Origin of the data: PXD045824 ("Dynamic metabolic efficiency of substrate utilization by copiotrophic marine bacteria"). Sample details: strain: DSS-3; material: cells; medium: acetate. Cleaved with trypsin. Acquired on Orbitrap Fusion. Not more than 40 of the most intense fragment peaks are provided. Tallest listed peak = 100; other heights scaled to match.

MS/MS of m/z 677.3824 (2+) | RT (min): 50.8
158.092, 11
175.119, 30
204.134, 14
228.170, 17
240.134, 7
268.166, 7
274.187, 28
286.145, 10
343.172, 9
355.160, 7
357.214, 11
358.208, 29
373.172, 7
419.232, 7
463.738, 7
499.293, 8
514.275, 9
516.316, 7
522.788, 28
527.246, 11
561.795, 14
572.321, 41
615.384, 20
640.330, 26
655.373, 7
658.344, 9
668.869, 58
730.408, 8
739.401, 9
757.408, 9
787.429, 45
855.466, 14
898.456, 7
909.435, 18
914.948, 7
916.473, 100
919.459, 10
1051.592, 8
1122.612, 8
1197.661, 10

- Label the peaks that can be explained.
  158.092 → y(1)-NH3
175.119 → y(1)
268.166 → internal APV
343.172 → b(3)
419.232 → b(8)-H2O^2
499.293 → y(5)
668.869 → p-NH3^2
855.466 → b(8)
1051.592 → b(10)
1122.612 → b(11)
1197.661 → y(12)

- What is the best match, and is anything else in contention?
  RGEQIVTAPVAGR
Probability correct: 99%

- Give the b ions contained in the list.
  b3, b8, b10 and b11.

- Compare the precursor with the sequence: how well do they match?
  The m/z calculates to 677.3835, so the error is -1.6 ppm.